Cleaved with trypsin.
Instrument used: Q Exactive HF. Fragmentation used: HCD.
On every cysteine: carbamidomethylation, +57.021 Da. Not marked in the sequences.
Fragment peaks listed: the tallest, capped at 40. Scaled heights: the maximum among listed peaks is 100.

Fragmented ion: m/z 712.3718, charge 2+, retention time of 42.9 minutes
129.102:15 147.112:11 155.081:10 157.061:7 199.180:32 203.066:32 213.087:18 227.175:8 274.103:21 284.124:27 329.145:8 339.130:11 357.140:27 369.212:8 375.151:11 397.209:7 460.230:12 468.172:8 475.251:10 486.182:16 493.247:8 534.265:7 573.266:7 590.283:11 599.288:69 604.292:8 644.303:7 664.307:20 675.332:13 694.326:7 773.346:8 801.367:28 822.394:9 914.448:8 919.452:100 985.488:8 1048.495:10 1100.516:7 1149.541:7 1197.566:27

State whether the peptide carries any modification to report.
No, nothing to report.

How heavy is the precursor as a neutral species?
From (m/z − 1.00728) × 2 we get 1422.729 Da.

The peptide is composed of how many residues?
12 amino acid residues.

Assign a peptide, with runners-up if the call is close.
LLPDALHTQCQK 99%

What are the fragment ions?
129.10 [y1-H2O], 147.11 [y1], 199.18 [a2], 227.18 [b2], 284.12 [internal PDA], 397.21 [internal LPDA], 493.25 [y8++], 534.27 [internal PDALH], 590.28 [y10-H2O++], 599.29 [y10++], 664.31 [y5], 801.37 [y6], 914.45 [y7], 985.49 [y8], 1100.52 [y9], 1197.57 [y10]
Further peaks fit a co-eluting peptide: SDATEPFAEQAEK (2+), giving 203.07 [b2], 274.10 [b3], 375.15 [b4], 475.25 [y4], 604.29 [y5], 675.33 [y6], 822.39 [y7], 919.45 [y8], 1048.50 [y9], 1149.54 [y10]